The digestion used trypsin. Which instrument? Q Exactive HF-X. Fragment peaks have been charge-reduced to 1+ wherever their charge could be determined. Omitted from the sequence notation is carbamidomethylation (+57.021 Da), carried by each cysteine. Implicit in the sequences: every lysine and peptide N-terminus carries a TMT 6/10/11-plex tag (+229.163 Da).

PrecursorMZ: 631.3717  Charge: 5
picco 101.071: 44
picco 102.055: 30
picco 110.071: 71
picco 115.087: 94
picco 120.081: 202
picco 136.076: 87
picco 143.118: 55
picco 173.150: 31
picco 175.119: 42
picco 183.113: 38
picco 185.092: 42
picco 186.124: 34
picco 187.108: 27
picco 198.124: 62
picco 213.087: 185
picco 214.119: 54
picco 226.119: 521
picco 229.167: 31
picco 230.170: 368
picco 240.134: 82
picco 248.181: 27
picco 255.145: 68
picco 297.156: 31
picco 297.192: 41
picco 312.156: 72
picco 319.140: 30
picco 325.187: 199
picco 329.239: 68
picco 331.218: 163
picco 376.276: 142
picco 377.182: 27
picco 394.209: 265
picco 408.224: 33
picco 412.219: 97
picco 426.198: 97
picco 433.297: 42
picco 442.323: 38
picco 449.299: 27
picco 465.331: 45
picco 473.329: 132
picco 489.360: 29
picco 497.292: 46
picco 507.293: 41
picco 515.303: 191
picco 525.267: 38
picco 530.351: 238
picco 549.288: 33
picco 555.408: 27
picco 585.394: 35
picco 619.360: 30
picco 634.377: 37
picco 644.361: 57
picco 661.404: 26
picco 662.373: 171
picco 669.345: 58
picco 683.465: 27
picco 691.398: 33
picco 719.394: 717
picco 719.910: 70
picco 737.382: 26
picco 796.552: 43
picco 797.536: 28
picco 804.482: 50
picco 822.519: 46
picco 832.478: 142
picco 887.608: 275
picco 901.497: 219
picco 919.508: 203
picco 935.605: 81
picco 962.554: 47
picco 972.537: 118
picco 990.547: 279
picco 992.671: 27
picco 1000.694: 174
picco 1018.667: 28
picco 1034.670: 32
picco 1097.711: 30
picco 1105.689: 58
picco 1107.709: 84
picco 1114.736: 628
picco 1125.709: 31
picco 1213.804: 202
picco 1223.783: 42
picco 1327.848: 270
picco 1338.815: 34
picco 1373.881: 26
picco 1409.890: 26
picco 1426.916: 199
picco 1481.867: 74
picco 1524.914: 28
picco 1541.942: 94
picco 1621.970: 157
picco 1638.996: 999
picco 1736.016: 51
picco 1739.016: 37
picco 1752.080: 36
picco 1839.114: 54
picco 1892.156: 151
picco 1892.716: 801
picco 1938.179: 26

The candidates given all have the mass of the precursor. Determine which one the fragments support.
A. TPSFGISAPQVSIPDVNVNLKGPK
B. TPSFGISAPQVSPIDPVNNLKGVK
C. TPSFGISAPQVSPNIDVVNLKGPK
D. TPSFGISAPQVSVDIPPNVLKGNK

A; TPSFGISAPQVSIPDVNVNLKGPK.

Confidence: 99%
Ions assigned: 1639.00 is y11, 719.39 is b5, 1114.74 is y6, 226.12 is int. PQ, 230.17 is cleaved tag, 990.55 is b8, 887.61 is y4, 1327.85 is y8, 530.35 is y3, 901.50 is b7-H2O, 919.51 is b7, 120.08 is imm F, 1213.80 is y7, 1426.92 is y9, 325.19 is int. PQV, 515.30 is b3, 213.09 is int. PD, 1000.69 is y5, 662.37 is b4, 331.22 is b1, 1621.97 is y11-NH3, 832.48 is b6, 376.28 is y1, 473.33 is y2, 972.54 is b8-H2O, 426.20 is int. PDVN, 412.22 is int. PQVS, 1541.94 is y10, 312.16 is int. PDV, 198.12 is int. PQ-CO, 644.36 is b4-H2O, 214.12 is int. VN, 1839.11 is y13, 804.48 is a6, 962.55 is a8, 497.29 is b3-H2O, 101.07 is imm Q, 185.09 is int. PS, 525.27 is int. PDVNV, 634.38 is a4, 1752.08 is y12, 585.39 is int. NLK, 186.12 is int. VN-CO, 691.40 is a5, 297.16 is int. APQ, 1097.71 is y6-NH3, 1524.91 is y10-NH3, 187.11 is int. VS, 1938.18 is y14, 1409.89 is y9-NH3